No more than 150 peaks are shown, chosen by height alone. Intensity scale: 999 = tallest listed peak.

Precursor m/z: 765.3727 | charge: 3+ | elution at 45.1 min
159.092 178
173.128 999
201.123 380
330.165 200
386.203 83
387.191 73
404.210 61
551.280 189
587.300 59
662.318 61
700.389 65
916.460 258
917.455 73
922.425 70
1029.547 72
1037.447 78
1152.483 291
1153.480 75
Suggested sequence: SLEITKDEILDDDQQFQEK, confident
PTMs: none
Molecular formula: C98H156N24O39
Precursor mass error: +0.1 ppm
Matched intensity: 91%
Backbone bonds with an ion: 9 of 18
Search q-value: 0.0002
Protein's organism: Xenopus laevis
Precursor neutral mass: 2293.096 Da
Order not fixed by the main ion series: S1-L2, I4-E8, D13-Q15, Q17-K19
Peak annotations: 173.128 = a2, 201.123 = b2, 330.165 = b3, 386.203 = y3-H2O, 387.191 = y3-NH3, 404.210 = y3, 551.280 = y4, 662.318 = y5-NH3, 916.460 = b8, 917.455 = b8 isotope, 922.425 = y7, 1029.547 = b9, 1037.447 = y8, 1152.483 = y9, 1153.480 = y9 isotope

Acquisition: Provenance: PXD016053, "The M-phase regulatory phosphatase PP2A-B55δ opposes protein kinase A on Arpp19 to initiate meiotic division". organism=Xenopus laevis. The digesting enzyme was trypsin. Recorded on Q Exactive Plus.